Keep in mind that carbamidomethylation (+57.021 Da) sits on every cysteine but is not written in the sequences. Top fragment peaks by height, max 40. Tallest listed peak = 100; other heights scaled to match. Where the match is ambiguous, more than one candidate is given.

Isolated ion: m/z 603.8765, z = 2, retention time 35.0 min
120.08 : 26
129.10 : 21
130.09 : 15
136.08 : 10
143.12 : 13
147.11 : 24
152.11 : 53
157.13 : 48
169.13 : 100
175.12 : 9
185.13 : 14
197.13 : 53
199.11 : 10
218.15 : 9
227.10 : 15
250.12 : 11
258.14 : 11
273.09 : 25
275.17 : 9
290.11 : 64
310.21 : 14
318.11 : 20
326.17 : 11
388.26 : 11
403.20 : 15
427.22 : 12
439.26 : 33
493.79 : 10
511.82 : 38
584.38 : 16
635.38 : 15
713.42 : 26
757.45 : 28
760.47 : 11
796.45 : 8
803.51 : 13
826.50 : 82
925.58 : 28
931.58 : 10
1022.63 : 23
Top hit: ALPVLEK[+68.0262]IQK
Posterior probability: 99%
Modified residues: crotonylation on K7
Molecular formula: C57H99N13O15
Calculated monoisotopic mass: 1205.7384 Da
Precursor error: +0.1 ppm
Bond coverage: 8 of 9
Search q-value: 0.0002
Protein match: Catalase-peroxidase 1 (katG1, Q7A978)
Protein's organism: Escherichia coli
Precursor neutral mass: 1205.738 Da
Ions assigned: 129.10: y1-H2O | 130.09: y1-NH3 | 147.11: y1 | 157.13: a2 | 185.13: b2 | 258.14: y2-NH3 | 275.17: y2 | 310.21: internal-LPV | 388.26: y3 | 439.26: internal-LEK[+68.0262] | 511.82: y8++ | 584.38: y4 | 635.38: internal-PVLEK[+68.0262] | 713.42: y5 | 826.50: y6 | 925.58: y7 | 1022.63: y8

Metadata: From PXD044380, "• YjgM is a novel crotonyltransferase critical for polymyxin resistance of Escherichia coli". The sample material stems from Escherichia coli. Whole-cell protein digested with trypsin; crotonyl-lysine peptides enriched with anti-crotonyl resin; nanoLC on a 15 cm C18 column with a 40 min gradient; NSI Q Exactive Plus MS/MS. Recorded for this sample: material: whole-cell protein; genotype: wild type; extract: crotonyl-lysine peptide enrichment. Enzyme used for proteolysis: trypsin. For these spectra the fragmentation method was HCD.